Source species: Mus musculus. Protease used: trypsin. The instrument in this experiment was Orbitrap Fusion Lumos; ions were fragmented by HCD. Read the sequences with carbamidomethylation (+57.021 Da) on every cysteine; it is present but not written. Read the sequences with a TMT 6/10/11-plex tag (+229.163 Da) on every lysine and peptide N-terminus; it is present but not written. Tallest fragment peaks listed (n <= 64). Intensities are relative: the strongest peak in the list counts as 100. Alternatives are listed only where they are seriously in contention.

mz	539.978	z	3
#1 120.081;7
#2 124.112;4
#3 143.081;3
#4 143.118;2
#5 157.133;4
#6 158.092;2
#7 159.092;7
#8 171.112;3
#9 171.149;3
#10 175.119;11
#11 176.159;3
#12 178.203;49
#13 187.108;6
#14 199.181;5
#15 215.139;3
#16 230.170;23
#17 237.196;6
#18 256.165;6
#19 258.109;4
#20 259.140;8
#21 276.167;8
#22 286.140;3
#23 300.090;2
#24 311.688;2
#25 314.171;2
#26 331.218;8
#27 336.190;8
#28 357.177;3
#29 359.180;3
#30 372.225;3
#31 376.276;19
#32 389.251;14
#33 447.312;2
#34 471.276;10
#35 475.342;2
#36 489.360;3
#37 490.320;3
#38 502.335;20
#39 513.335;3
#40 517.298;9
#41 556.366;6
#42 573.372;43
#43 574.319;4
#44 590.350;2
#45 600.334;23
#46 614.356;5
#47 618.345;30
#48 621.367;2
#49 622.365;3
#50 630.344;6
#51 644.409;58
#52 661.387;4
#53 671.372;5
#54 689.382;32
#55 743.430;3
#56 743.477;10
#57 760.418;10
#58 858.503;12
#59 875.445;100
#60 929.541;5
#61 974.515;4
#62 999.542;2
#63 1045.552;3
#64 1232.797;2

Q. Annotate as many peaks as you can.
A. internal AA (143.081), internal VA-CO (143.118), y1-NH3 (158.092), imm(W) (159.092), internal VA (171.112), y1 (175.119), internal IT (215.139), intact tag (230.170), internal AAI (256.165), internal AAD (258.109), y2-NH3 (259.140), y2 (276.167), internal ADV (286.140), b1 (331.218), internal AADV (357.177), y3-NH3 (372.225), y3 (389.251), y4 (502.335), b2 (517.298), y5 (573.372), a3 (590.350), b3-H2O (600.334), b3 (618.345), y6 (644.409), a4 (661.387), b4-H2O (671.372), b4 (689.382), y7 (743.477), b5 (760.418), y8 (858.503), b6 (875.445), y9 (929.541), b7 (974.515), b8 (1045.552)

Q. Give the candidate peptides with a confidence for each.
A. TWTAADVAAIITR
Reliability: almost certain, 99%

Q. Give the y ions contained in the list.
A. y1, y2, y3, y4, y5, y6, y7, y8 and y9.

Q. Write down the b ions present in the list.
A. b1, b2, b3, b4, b5, b6, b7 and b8.